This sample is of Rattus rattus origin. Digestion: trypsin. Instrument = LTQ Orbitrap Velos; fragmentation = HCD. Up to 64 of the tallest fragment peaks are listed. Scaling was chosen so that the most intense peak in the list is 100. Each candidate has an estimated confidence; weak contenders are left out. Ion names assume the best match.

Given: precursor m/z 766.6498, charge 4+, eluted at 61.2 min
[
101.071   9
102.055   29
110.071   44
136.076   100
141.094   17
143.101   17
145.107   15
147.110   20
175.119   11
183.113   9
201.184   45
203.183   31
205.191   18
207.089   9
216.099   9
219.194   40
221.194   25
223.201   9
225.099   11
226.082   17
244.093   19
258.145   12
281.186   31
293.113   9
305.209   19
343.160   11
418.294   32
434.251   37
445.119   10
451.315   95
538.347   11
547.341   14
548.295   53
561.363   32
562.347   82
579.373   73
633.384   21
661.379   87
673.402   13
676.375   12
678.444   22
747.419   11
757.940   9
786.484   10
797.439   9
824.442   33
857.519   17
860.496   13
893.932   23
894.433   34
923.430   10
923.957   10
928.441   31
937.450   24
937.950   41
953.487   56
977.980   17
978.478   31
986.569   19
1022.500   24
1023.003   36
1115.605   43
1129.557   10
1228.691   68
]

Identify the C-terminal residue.
The residue is lysine (K).

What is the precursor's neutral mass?
3062.570 Da, found by subtracting 1.00728 from the m/z and multiplying the difference by 4.

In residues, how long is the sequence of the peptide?
The peptide is 21 residues long.

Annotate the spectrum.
{"451.315": "y1 +K(+304.21)", "579.373": "y2 +Q", "678.444": "y3 +V", "434.251": "b1 +(+304.21)-E", "548.295": "b2 +N", "661.379": "b3 +L", "824.442": "b4 +Y", "953.487": "b5 +E", "893.932": "b12(2+)", "937.450": "b13(2+) +S", "1022.500": "b15(2+) +VA", "561.363": "y2-18", "562.347": "y2-17", "928.441": "b13-18(2+)", "977.980": "b14-18(2+)", "978.478": "b14-17(2+)", "633.384": "a3", "207.089": "internal-HS-18", "216.099": "internal-NE-28", "225.099": "internal-HS", "226.082": "internal-NE-18", "244.093": "internal-NE", "258.145": "internal-SVA", "293.113": "internal-YE", "343.160": "internal-VNE", "101.071": "immonium Q", "102.055": "immonium E", "110.071": "immonium H", "136.076": "immonium Y", "305.209": "whole tag", "894.433": "b12(2+) isotope", "937.950": "b13(2+) isotope", "1023.003": "b15(2+) isotope"}

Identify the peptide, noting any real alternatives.
(+304.21)-ENLYEYGESFIHSVAVNEVQK(+304.21)
Reliability: near certain, 99%

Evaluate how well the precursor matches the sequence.
Calculated m/z 766.6525 implies an error of -3.6 ppm.

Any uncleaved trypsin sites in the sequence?
No.